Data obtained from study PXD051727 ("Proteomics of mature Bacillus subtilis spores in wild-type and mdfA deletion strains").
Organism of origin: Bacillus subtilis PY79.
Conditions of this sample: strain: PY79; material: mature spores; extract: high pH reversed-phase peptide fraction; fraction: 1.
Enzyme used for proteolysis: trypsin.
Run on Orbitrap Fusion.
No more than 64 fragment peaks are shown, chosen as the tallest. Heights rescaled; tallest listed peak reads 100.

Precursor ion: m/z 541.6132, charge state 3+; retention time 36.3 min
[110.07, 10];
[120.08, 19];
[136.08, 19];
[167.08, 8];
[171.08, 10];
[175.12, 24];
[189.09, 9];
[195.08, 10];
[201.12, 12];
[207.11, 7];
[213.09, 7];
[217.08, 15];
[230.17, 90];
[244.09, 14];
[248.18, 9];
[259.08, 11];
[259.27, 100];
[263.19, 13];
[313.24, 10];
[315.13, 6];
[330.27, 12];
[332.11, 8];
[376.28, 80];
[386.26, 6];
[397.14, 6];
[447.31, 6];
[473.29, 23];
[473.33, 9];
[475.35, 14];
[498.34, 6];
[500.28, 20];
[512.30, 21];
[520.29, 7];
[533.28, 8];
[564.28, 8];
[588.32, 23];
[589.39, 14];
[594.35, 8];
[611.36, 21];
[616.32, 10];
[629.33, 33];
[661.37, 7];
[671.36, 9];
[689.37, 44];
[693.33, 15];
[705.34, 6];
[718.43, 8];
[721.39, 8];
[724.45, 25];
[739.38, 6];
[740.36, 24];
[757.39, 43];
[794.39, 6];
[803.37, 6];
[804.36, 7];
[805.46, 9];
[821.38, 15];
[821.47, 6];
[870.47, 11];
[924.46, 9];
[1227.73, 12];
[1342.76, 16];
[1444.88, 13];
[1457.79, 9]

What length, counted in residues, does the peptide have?
A total of 11 residues.

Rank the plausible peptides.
{"TDDK[TMT6plex]IQELM[Oxidation]ER": "firm"}

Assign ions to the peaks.
175.12 (y1) | 189.09 (a2) | 217.08 (b2) | 230.17 (whole tag) | 332.11 (b3) | 500.28 (y4-CH4SO) | 564.28 (y4) | 629.33 (y5-CH4SO) | 661.37 (a4) | 671.36 (b4-H2O) | 689.37 (b4) | 693.33 (y5) | 757.39 (y6-CH4SO) | 803.37 (y6-H2O) | 804.36 (y6-NH3) | 821.38 (y6) | 870.47 (y7-CH4SO) | 1227.73 (y8-CH4SO) | 1342.76 (y9-CH4SO) | 1457.79 (y10-CH4SO)

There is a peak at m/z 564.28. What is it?
m/z 564.28 is identified as y4, representing the last 4 residues (LMER), charge 1+.

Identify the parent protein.
Succinate dehydrogenase flavoprotein subunit (sdhA, P08065), residues 475 to 485.

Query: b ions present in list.
b2, b3 and b4.